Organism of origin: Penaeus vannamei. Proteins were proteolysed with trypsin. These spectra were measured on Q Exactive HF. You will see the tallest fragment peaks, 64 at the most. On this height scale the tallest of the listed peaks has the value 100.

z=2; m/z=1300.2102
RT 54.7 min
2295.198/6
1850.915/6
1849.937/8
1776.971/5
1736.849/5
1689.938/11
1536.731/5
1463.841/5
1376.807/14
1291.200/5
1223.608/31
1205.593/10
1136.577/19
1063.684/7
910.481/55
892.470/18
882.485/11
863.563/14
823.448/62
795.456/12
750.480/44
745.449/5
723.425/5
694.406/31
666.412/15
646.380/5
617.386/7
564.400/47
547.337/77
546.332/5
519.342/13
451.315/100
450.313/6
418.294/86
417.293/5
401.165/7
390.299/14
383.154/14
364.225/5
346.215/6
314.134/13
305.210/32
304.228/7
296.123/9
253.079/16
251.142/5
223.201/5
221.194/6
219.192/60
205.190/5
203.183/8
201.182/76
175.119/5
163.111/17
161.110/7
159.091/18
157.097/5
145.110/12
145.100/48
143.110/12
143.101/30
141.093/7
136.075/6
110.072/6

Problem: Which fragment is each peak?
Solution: 451.315 y1, 564.400 y2, 750.480 y3, 863.563 y4, 1063.684 y6, 1376.807 y9, 1463.841 y10, 1689.938 y12, 1776.971 y13, 418.294 b1, 547.337 b2, 694.406 b3, 823.448 b4, 910.481 b5, 1136.577 b7, 1223.608 b8, 1536.731 b11, 1736.849 b13, 1849.937 b14, 723.425 y10-H2O 2+, 892.470 b5-H2O, 1205.593 b8-H2O, 390.299 a1, 519.342 a2, 666.412 a3, 795.456 a4, 882.485 a5, 1291.200 p-H2O 2+, 296.123 int(ESP-H2O), 314.134 int(ESP), 401.165 int(SPES), 159.091 immonium W, 305.210 cleaved tag

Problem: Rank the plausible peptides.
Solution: [iTRAQ8plex]-LEFESPESPSESLLWLK[iTRAQ8plex]
Confidence: 99%

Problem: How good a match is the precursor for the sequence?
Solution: The error is +0.6 ppm, given a calculated m/z of 1300.2094.

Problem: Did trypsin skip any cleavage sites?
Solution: Zero.